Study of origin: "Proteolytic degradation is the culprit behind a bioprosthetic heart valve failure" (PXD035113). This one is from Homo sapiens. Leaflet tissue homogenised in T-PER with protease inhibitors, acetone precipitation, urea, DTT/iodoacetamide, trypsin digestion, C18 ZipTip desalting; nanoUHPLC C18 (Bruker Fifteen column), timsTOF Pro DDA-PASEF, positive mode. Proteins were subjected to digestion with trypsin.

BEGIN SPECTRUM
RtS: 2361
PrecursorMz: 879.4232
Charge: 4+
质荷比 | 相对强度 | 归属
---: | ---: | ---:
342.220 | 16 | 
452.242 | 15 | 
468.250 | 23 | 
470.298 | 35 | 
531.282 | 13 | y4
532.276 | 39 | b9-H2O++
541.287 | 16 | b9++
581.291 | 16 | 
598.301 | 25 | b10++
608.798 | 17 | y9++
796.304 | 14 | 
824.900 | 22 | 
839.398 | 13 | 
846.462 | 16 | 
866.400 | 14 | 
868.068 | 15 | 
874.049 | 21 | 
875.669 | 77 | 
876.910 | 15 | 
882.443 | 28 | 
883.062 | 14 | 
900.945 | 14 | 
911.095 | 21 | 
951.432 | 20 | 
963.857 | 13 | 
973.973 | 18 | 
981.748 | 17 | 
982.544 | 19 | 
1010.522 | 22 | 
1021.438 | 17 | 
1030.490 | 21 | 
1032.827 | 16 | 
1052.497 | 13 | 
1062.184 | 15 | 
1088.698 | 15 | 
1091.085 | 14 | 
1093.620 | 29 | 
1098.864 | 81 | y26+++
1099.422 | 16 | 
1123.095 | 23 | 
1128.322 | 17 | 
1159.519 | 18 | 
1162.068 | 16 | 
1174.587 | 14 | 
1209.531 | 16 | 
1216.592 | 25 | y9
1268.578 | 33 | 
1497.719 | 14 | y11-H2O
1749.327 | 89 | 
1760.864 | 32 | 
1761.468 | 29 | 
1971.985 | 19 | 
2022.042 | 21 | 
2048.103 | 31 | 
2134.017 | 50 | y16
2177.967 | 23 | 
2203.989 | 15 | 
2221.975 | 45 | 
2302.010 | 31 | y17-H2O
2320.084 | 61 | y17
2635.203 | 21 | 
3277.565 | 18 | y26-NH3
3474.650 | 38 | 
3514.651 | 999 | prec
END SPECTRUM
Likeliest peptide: [+57.0215]-YPIEHGIITNWDDMEKIWHHTFYNELR 0.15 / YPIEH[+57.0215]GIITNWDDMEKIWHHTFYNELR 0.10
Localization is not certain.
Observed mass: 3513.664 Da